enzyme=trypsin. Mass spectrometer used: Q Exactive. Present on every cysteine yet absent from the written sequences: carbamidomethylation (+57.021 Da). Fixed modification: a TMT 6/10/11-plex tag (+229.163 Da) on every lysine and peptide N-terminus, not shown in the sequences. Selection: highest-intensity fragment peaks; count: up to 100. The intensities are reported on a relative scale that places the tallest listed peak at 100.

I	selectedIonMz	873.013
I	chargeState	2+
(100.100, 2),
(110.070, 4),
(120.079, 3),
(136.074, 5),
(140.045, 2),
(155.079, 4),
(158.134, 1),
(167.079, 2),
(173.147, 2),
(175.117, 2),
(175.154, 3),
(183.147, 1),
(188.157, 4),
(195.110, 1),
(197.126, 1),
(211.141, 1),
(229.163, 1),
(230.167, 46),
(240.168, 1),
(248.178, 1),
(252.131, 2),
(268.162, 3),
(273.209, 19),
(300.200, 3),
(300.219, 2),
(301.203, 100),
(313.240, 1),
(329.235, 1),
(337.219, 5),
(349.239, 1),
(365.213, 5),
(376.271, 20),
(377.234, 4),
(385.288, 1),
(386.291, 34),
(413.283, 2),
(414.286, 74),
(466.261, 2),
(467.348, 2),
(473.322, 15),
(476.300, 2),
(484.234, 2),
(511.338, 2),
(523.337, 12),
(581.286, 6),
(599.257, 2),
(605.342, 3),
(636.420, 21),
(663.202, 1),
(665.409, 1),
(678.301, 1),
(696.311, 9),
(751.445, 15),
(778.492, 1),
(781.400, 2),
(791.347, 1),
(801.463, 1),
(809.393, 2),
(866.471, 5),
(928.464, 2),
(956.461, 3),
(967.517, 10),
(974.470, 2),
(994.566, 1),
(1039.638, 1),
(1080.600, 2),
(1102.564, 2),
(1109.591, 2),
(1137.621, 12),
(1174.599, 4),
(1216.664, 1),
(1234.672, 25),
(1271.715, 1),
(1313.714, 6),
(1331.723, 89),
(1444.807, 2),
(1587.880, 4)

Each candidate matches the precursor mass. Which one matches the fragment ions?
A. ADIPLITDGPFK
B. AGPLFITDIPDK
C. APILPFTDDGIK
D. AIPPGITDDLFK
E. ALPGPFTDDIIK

AIPPGITDDLFK, labeled D. The b and y ions that match come to 5 for A, 3 for B, 5 for C, 18 for D and 9 for E.

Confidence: 0.99
Peak annotations: F immonium at 120.079, internal-PG at 155.079, internal-IP-CO at 183.147, internal-PP at 195.110, internal-IP at 211.141, tag ion at 230.167, internal-PPG at 252.131, internal-PGI at 268.162, a1+ at 273.209, b1+ at 301.203, internal-IPPG at 365.213, y1+ at 376.271, a2+ at 386.291, b2+ at 414.286, internal-PPGIT at 466.261, internal-PGITD at 484.234, b3+ at 511.338, y2+ at 523.337, internal-PPGITD at 581.286, internal-PGITDD at 599.257, y3+ at 636.420, b5+ at 665.409, y4+ at 751.445, b6+ at 778.492, y5+ at 866.471, y6+ at 967.517, b8+ at 994.566, y7+ at 1080.600, b9+ at 1109.591, y8+ at 1137.621, y9-H2O+ at 1216.664, y9+ at 1234.672, y10-H2O+ at 1313.714, y10+ at 1331.723, y11+ at 1444.807